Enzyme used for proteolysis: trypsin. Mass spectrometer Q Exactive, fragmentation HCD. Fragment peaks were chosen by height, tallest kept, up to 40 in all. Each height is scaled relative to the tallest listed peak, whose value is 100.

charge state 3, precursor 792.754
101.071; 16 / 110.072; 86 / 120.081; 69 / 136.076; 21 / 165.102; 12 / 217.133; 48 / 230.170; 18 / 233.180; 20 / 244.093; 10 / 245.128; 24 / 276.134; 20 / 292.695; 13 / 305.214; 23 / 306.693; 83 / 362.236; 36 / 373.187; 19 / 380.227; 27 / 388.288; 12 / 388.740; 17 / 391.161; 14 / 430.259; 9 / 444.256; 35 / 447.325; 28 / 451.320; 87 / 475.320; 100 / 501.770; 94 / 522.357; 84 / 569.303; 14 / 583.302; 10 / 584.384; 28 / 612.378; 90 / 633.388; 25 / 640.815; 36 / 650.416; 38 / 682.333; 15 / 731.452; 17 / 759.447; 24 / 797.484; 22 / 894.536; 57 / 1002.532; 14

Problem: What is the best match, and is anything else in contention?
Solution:
* (+304.21)-GIHFQDYDTTPFQAK(+304.21): 99%

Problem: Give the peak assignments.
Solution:
475.320,b2
501.770,b6++
612.378,b3
451.320,y1
110.072,H immonium
522.357,y2
306.693,b3++
120.081,F immonium
894.536,y5
217.133,PF-CO internal
650.416,y3
362.236,b1
640.815,b8++
444.256,b5++
584.384,a3
447.325,a2
380.227,b4++
633.388,y3-NH3
759.447,b4
245.128,PF internal
305.214,intact tag
797.484,y4
136.076,Y immonium
276.134,FQ internal
373.187,PFQ internal
731.452,a4
101.071,Q immonium
682.333,b9-H2O++
391.161,FQD internal
1002.532,b6
244.093,QD internal
583.302,b7++

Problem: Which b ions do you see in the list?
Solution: b1, b2, b3, b4, b5, b6, b7 and b8.

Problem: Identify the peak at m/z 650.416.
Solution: The signal at m/z 650.416 is annotated y3: the last 3 residues (QAK), charge 1+.

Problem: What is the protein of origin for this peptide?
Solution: 15-hydroxyprostaglandin dehydrogenase [NAD(+)] (HPGD, P15428), residues 250 to 264.